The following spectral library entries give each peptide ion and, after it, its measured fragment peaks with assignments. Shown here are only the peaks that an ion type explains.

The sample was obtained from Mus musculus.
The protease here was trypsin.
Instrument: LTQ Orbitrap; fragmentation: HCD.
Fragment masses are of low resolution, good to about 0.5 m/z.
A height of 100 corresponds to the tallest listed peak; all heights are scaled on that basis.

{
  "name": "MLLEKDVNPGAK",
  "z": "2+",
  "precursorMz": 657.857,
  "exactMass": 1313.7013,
  "ions": [[217.1, 100, "a2"], [245.1, 84, "b2"], [372.2, 64, "y4"], [535.9, 57, "y10^2"], [828.5, 48, "y8"], [957.5, 46, "y9"], [1070.6, 44, "y10"], [700.4, 43, "y7"], [129.1, 36, "y1-H2O"], [592.4, 29, "y11^2"], [486.3, 25, "y5"], [585.4, 23, "y6"], [358.2, 22, "b3"], [958.5, 21, "y9 13C"], [943.5, 20, "b8"], [1071.6, 19, "y10 13C"], [147.1, 19, "y1"], [470.3, 17, "b4-NH3 or y9-H2O^2"], [218.2, 15, "y2"], [373.1, 13, "y4 13C"], [487.3, 13, "b4"]]
}
ID confidence: 99%

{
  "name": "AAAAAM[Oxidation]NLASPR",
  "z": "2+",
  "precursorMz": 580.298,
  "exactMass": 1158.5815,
  "ions": [[214.1, 100, "b3"], [359.2, 88, "y3"], [143.1, 62, "b2"], [875.5, 58, "y8"], [430.2, 53, "y4"], [285.1, 47, "b4"], [657.4, 43, "y6"], [804.4, 38, "y7"], [543.4, 36, "y5"], [115.1, 33, "a2"], [272.2, 32, "y2"], [876.5, 30, "y8 13C"], [946.4, 29, "y9"], [175.1, 18, "y1"], [360.2, 17, "y3 13C"], [805.4, 16, "y7 13C"], [356.2, 15, "b5"], [431.1, 14, "y4 13C"]]
}
ID confidence: 99%

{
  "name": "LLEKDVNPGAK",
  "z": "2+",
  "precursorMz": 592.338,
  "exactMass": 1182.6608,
  "ions": [[199.2, 100, "a2"], [372.3, 85, "y4"], [700.4, 82, "y7"], [957.5, 77, "y9"], [129.1, 73, "y1-H2O"], [227.2, 64, "b2"], [828.5, 57, "y8"], [535.9, 35, "y10^2"], [958.5, 34, "y9 13C"], [486.3, 31, "y5"], [147.1, 28, "y1"], [701.4, 28, "y7 13C"], [479.3, 23, "y9^2"], [585.3, 22, "y6"], [414.8, 21, "y8^2"], [583.4, 19, "p-H2O^2"], [829.5, 18, "y8 13C"], [258.2, 17, "y3-NH3"], [812.4, 16, "b7"], [356.2, 16, "b3"], [373.2, 16, "y4 13C"]]
}
ID confidence: 99%

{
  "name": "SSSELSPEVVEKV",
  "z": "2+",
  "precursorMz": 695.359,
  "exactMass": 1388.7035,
  "ions": [[886.6, 100, "y8"], [799.4, 68, "y7"], [246.3, 48, "y2"], [175.1, 42, "b2"], [244.1, 39, "b3-H2O"], [999.6, 35, "y9"], [375.1, 33, "y3"], [800.4, 31, "y7 13C"], [373.2, 31, "b4-H2O"], [474.3, 29, "y4"], [887.4, 22, "y8 13C"], [486.3, 22, "b5-H2O"], [1215.7, 20, "y11"], [357.1, 20, "y3-H2O"], [147.0, 19, "a2"], [391.2, 17, "b4"]]
}
ID confidence: 99%

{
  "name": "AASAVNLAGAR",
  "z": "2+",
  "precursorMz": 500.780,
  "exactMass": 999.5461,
  "ions": [[601.4, 100, "y6"], [143.1, 79, "b2"], [115.2, 71, "a2"], [374.3, 64, "y4"], [283.2, 51, "b4-H2O"], [212.2, 49, "b3-H2O"], [700.5, 48, "y7"], [303.2, 36, "y3"], [230.2, 36, "b3"], [301.3, 30, "b4"], [487.4, 29, "y5"], [175.2, 19, "y1"], [858.5, 19, "y9"], [372.3, 18, "a5"]]
}
ID confidence: 99%